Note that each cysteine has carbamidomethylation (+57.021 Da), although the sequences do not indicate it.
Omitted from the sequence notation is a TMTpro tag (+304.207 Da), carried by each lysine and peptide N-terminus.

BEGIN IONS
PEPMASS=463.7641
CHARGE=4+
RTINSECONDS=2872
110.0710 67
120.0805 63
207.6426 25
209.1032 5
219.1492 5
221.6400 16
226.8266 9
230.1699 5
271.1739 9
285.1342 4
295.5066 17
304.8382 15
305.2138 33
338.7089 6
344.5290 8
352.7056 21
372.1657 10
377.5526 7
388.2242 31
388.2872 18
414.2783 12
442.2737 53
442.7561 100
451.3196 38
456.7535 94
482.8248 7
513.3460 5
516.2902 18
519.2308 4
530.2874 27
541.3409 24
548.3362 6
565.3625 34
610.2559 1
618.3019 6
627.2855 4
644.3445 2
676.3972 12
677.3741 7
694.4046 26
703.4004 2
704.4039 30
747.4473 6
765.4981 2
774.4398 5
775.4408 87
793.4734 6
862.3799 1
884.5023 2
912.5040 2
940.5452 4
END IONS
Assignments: y1 +K at 451.3196, y2 +N at 565.3625, y3 +E at 694.4046, y4 +V at 793.4734, y5 +F at 940.5452, b1 +H at 442.2737, b1++ at 221.6400, b2 +V at 541.3409, b2++ at 271.1739, b3 +Y at 704.4039, b3++ at 352.7056, b4 +A at 775.4408, b4++ at 388.2242, b5 +H at 912.5040, b5++ at 456.7535, b5+++ at 304.8382, b6++ +F at 530.2874, b8++ +VE at 644.3445, y2-NH3 at 548.3362, y3-H2O at 676.3972, y3-NH3 at 677.3741, a1 at 414.2783, a2 at 513.3460, a4 at 747.4473, a5 at 884.5023, int. AH at 209.1032, int. HF at 285.1342, int. YAH at 372.1657, int. YAHF at 519.2308, Imm-H at 110.0710, Imm-F at 120.0805, intact tag at 305.2138
Best hit: HVYAHFVENK - 0.99
Formula: C74[13C]14H132N18[15N]4O21 | Calculated mass: 1851.0288 Da | Precursor mass error: -0.8 ppm | Explained intensity: 75% | Backbone bonds with an ion: 9 of 9 | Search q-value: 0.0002 | Protein match: Nicotinate-nucleotide adenylyltransferase (Bd2547, Q6MK64) | Position in protein: 407-416 | Order not fixed by the main ion series: none

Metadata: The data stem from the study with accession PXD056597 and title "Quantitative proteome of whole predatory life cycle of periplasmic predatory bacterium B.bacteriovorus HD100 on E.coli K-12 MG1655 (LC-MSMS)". Origin (species): Bdellovibrio bacteriovorus HD100. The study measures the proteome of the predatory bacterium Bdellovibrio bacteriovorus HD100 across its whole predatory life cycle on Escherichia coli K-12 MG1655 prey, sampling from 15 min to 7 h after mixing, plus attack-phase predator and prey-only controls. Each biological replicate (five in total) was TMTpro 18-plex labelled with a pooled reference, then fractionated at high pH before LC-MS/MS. Conditions of this sample: strain: HD100 and K-12 MG1655; material: cell pellet; genotype: wild type; medium: Ca/HEPES buffer. The protease here was trypsin. MS instrument: Orbitrap Fusion Lumos.